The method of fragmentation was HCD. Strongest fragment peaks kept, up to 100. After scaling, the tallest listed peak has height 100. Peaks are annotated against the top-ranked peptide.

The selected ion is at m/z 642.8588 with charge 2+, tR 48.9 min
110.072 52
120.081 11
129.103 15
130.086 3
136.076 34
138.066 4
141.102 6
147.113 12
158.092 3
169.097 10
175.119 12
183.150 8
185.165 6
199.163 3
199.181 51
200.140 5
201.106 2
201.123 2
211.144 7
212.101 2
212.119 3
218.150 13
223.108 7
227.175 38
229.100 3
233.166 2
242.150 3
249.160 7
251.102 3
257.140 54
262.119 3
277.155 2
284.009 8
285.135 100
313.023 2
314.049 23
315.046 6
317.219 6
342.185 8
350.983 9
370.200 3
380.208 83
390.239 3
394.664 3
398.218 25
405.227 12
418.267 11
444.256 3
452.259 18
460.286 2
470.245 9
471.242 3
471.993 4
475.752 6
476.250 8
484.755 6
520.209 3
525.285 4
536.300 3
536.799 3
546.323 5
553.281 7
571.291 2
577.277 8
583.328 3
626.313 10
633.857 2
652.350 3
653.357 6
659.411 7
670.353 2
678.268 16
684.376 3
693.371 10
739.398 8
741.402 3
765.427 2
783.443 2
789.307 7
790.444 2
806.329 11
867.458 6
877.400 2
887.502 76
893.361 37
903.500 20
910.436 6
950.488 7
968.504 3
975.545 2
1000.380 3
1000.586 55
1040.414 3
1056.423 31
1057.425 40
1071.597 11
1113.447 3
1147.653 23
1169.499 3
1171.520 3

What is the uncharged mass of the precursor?
Multiplying (m/z − 1.00728) by 2 gives a neutral mass of 1283.703 Da.

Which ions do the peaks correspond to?
- 285.135: b2
- 380.208: b3-H2O
- 887.502: y8
- 1000.586: y9
- 257.140: a2
- 110.072: imm H
- 398.218: b3
- 1147.653: y10
- 129.103: y1-H2O
- 218.150: y2
- 147.113: y1
- 418.267: y4
- 120.081: imm F
- 626.313: b5
- 470.245: int. PMLQ
- 342.185: int. LPM
- 739.398: b6
- 476.250: b8-H2O 2+ iso1
- 183.150: int. LP-CO
- 950.488: b8-H2O
- 211.144: int. LP
- 659.411: y6
- 475.752: b8-H2O 2+
- 317.219: y3
- 867.458: b7
- 484.755: b8 2+
- 200.140: y2-H2O
- 546.323: y5
- 525.285: b9-H2O 2+
- 130.086: y1-NH3
- 242.150: int. LQ
- 444.256: y8 2+
- 229.100: int. PM
- 968.504: b8
- 370.200: b6 2+
- 633.857: parent-H2O 2+
- 201.106: int. PM-CO
- 201.123: y2-NH3
- 571.291: int. PMLQT
- 790.444: y7

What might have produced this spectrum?
HFLPMLQTVAK (firm)

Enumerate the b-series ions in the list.
b2, b3, b5, b6, b7 and b8.

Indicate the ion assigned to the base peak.
Ion b2 is the peak at m/z 285.135: the first 2 residues (HF), charge 1+.